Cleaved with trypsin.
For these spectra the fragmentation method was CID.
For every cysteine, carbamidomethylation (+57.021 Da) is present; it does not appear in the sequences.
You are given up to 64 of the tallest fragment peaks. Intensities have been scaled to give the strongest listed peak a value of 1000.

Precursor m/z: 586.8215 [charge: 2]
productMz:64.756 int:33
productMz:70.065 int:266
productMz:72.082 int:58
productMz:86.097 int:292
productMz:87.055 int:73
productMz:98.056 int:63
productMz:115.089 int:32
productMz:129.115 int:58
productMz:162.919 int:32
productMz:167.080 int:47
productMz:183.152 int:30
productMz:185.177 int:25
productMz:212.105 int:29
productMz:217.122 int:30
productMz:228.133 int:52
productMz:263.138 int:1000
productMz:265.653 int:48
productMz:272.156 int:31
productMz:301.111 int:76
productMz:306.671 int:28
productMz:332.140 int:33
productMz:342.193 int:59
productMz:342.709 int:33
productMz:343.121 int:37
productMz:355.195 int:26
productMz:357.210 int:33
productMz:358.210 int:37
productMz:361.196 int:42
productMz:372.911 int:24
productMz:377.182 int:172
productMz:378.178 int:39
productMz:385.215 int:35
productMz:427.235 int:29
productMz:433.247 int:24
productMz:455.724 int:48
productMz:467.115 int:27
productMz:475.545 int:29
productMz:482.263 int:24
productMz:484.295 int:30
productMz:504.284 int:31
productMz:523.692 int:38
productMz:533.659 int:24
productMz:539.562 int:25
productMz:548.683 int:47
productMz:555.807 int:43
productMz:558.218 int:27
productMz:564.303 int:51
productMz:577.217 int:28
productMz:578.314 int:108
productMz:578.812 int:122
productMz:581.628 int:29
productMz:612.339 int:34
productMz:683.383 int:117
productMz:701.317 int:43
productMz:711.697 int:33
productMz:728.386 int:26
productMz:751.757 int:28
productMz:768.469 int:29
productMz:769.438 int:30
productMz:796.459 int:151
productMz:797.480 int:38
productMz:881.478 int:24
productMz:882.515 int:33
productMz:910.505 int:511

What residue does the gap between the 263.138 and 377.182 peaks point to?
That is a gap of 114.044, so it matches asparagine (N) (residue mass 114.043).

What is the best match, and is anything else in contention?
RDIVGAAINPF [almost certain, 99%]

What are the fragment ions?
263.138 y2, 377.182 y3, 385.215 b3, 484.295 b4, 612.339 b6, 306.671 b6++, 683.383 b7, 342.193 b7++, 796.459 b8, 910.505 b9, 504.284 b10++, 129.115 a1, 768.469 a8, 882.515 a9, 578.314 precursor-NH3++, 228.133 int IN, 70.065 imm P, 72.082 imm V, 86.097 imm L/I, 87.055 imm N, 578.812 precursor-NH3++ isotope

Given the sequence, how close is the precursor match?
m/z (calc) = 586.8248; error = -5.5 ppm.